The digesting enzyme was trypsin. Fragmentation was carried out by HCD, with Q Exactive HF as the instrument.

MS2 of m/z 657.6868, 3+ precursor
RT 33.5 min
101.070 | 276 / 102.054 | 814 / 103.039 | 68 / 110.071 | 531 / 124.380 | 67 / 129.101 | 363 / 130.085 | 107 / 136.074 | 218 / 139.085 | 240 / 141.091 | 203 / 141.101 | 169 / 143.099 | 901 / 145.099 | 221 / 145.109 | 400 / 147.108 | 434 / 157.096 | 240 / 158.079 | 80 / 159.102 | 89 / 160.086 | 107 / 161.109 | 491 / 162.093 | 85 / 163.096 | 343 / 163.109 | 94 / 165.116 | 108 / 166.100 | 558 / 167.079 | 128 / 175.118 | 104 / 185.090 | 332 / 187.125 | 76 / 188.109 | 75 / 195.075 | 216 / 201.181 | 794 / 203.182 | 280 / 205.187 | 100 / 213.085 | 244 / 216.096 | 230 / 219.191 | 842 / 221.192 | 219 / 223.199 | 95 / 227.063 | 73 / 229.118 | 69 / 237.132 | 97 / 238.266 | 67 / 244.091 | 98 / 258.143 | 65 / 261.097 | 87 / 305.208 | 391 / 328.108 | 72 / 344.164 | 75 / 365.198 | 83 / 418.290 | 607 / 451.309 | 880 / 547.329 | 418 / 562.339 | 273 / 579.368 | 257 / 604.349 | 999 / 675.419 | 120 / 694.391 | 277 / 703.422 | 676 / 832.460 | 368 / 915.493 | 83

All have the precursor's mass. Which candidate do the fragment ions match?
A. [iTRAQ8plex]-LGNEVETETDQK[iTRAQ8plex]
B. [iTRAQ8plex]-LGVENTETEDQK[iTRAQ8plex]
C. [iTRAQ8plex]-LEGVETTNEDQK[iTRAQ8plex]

[iTRAQ8plex]-LEGVETTNEDQK[iTRAQ8plex], listed as C.

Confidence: 99%
Annotation: 604.349 (b(3)) | 451.309 (y(1)) | 102.054 (E immonium) | 703.422 (b(4)) | 418.290 (b(1)) | 547.329 (b(2)) | 305.208 (tag ion) | 832.460 (b(5)) | 694.391 (y(3)) | 101.070 (Q immonium) | 562.339 (y(2)-NH3) | 579.368 (y(2)) | 675.419 (a(4)) | 915.493 (b(6)-H2O)